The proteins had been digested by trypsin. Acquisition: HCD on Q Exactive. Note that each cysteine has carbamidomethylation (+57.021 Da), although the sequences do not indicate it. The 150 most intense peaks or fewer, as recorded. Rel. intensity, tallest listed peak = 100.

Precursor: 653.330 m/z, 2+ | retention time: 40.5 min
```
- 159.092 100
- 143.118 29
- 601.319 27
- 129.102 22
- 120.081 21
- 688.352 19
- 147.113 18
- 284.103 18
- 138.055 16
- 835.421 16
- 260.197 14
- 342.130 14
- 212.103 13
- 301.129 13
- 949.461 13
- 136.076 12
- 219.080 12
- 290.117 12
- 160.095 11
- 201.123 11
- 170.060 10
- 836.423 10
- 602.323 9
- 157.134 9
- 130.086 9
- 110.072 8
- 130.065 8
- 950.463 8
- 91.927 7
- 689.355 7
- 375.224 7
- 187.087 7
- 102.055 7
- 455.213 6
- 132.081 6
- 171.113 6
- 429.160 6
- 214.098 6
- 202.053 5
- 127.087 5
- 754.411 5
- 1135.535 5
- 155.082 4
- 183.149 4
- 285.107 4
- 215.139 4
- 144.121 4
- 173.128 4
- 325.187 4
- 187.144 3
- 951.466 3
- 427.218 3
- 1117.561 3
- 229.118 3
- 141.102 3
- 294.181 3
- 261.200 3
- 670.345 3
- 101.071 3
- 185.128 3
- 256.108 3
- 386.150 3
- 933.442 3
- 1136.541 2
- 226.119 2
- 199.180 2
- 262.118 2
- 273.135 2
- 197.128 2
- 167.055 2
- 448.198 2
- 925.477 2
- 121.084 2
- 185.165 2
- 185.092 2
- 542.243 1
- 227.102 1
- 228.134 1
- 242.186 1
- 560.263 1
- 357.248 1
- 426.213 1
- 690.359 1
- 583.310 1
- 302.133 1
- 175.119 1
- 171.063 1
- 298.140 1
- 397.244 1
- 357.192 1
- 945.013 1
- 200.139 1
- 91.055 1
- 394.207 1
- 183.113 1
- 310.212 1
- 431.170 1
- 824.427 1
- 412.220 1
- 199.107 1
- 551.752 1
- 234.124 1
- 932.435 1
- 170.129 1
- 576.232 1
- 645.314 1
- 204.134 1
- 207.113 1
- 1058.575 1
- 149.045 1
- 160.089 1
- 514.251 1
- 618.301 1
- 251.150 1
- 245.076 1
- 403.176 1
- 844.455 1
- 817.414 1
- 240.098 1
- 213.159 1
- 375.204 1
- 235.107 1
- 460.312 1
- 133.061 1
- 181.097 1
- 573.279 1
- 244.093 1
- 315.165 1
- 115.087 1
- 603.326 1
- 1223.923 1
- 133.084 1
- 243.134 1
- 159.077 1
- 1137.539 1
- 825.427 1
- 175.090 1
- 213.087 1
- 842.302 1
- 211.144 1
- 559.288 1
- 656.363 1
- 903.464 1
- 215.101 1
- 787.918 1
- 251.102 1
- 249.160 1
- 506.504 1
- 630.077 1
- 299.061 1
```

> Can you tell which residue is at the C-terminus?
Lysine, symbol K.

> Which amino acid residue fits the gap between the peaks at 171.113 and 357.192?
The gap amounts to 186.079; the matching residue is tryptophan (W) at residue mass 186.079.

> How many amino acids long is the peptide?
Its length is 11 residues.

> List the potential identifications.
GIWNFSPQ(+0.98)DLK
Confidence: 98%
Could also be: none

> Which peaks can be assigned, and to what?
159.092: W immonium | 143.118: a2 | 601.319: y5 | 129.102: y1-H2O | 120.081: F immonium | 688.352: y6 | 147.113: y1 | 835.421: y7 | 260.197: y2 | 342.130: PQ(+0.98)D internal | 301.129: WN internal | 949.461: y8 | 160.095: W immonium M+1 | 201.123: DL-CO internal | 836.423: y7 M+1 | 602.323: y5 M+1 | 130.086: y1-NH3 | 950.463: y8 M+1 | 689.355: y6 M+1 | 375.224: y3 | 455.213: PQ(+0.98)DL internal | 171.113: b2 | 429.160: SPQ(+0.98)D internal | 1135.535: y9 | 144.121: a2 M+1 | 951.466: y8 M+2 | 229.118: DL internal | 261.200: y2 M+1 | 670.345: y6-H2O | 1136.541: y9 M+1 | 262.118: NF internal | 273.135: WN-CO internal | 448.198: WNF internal | 121.084: F immonium M+1 | 185.092: SP internal | 227.102: PQ(+0.98) internal | 242.186: y2-H2O | 690.359: y6 M+2 | 583.310: y5-H2O | 302.133: WN internal M+1 | 357.192: b3 | 199.107: PQ(+0.98)-CO internal | 234.124: NF-CO internal | 932.435: y8-NH3 | 207.113: FS-CO internal | 618.301: b5 | 245.076: Q(+0.98)D internal | 817.414: y7-H2O | 235.107: FS internal | 603.326: y5 M+2 | 1137.539: y9 M+2

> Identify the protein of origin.
Redox-sensing transcriptional repressor Rex (rex, L7VRI1, Thermoclostridium stercorarium), residues 165 to 175.

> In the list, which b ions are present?
b2, b3 and b5.

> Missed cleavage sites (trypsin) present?
Missed cleavages: none.

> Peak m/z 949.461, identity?
Ion y8 is the peak at m/z 949.461: the last 8 residues (NFSPQDLK), charge 1+.